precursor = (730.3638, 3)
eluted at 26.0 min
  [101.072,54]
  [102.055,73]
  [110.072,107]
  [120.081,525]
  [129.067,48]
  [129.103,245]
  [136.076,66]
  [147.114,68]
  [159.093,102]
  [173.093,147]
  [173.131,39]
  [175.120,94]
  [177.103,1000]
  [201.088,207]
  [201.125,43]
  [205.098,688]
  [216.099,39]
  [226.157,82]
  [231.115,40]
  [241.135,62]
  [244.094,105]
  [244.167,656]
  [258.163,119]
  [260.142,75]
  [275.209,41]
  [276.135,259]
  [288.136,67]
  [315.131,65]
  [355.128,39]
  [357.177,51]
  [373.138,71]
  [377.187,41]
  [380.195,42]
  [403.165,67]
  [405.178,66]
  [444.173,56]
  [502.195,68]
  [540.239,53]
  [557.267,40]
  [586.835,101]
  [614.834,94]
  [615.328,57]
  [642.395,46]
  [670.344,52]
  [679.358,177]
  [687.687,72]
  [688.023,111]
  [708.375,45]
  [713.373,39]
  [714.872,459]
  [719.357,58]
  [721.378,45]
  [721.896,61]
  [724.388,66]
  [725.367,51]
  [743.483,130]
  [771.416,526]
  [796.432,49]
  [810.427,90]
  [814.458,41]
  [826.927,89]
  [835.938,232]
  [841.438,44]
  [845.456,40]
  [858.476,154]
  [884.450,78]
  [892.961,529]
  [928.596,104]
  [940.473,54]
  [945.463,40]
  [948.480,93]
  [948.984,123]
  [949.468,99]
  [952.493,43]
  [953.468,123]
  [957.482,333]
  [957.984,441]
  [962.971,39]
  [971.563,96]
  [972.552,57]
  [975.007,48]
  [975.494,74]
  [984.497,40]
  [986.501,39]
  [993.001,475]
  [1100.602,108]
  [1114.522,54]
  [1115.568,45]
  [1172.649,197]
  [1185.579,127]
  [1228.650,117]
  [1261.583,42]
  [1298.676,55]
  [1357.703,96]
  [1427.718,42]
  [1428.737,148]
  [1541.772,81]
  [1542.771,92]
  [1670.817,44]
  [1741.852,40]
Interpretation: GFAENELAEQELSERELPK 0.99
Calculated monoisotopic mass: 2188.0648 Da | Bonds covered: 14 of 18 | From protein: Prokaryotic signal transducing protein (DEACI_2494, A0A8S0Y397) | Species: Acididesulfobacillus acetoxydans | Precursor neutral mass: 2188.070 Da | Residues the ladder does not order: G1-F2, S13-E14, R15-L17
Fragment matches:
a2 177.103
b2 205.098
y2 244.167
y15++ 892.961
y13++ 771.416
immonium F 120.081
y17++ 993.001
y12++ 714.872
y16++ isotope 957.984
y16++ 957.482
b3 276.135
y1-H2O 129.103
y14++ 835.938
internal AE 201.088
y11++ 679.358
y7 858.476
y12 1428.737
internal AE-CO 173.093
y16-H2O++ isotope 948.984
y10 1228.650
y9 1100.602
internal EN 244.094
y8 971.563
y11 1357.703
y10++ 614.834
y16-H2O++ 948.480
y14-H2O++ 826.927
y2-H2O 226.157
y15-NH3++ 884.450
immonium E 102.055
internal ENE 373.138
y1 147.114
b5-NH3 502.195
b4 405.178
internal AEN 315.131
internal AENE 444.173
immonium Q 101.072
y11-H2O++ 670.344
internal NEL 357.177
y5 642.395
y7-NH3 841.438
internal LS 201.125
y17-NH3++ 984.497
internal ENE-H2O 355.128
internal EN-CO 216.099
internal LS-CO 173.131

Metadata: The sample was sourced from Acididesulfobacillus acetoxydans. Sample details: strain: DSM 29876; material: cells; medium: anoxic basal medium with glycerol and yeast extract; time: mid-exponential phase; treatment: nitrate as electron acceptor (20 mM nitrate). Protease used: trypsin. MS instrument: Orbitrap Exploris 480 | fragmentation: HCD.